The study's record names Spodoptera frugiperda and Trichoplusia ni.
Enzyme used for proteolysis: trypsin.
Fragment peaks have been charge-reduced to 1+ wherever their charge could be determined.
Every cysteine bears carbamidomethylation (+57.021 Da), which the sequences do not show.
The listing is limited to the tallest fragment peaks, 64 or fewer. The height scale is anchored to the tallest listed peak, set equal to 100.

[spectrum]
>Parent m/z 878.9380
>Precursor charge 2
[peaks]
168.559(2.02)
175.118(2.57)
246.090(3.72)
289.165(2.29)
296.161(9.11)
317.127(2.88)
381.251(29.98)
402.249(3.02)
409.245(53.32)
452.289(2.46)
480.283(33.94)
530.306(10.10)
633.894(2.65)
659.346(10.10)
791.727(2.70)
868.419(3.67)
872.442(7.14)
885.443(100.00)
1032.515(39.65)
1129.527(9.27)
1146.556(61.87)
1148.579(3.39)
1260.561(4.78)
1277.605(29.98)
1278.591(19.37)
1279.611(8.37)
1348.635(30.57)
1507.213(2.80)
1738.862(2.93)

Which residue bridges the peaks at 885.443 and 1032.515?
They sit 147.072 apart, and that matches phenylalanine (F) (residue mass 147.068).

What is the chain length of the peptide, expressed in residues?
Number of residues: 15.

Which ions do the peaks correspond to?
y7 885.443, y9 1146.556, b4 409.245, y8 1032.515, b5 480.283, y11 1348.635, a4 381.251, y10 1277.605, y4 530.306, y5 659.346, y9-NH3 1129.527, b3 296.161, b8 872.442, y10-NH3 1260.561, int MN 246.090, y7-NH3 868.419, y3 402.249, int AMN 317.127, y1 175.118, a5 452.289, y2 289.165

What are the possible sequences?
#1 [Gln->pyro-Glu]-QALLAMNFPEEQLNR (confidence 0.99)

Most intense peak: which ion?
The peak at m/z 885.443 belongs to y7, i.e. the last 7 residues (PEEQLNR), charge 1+.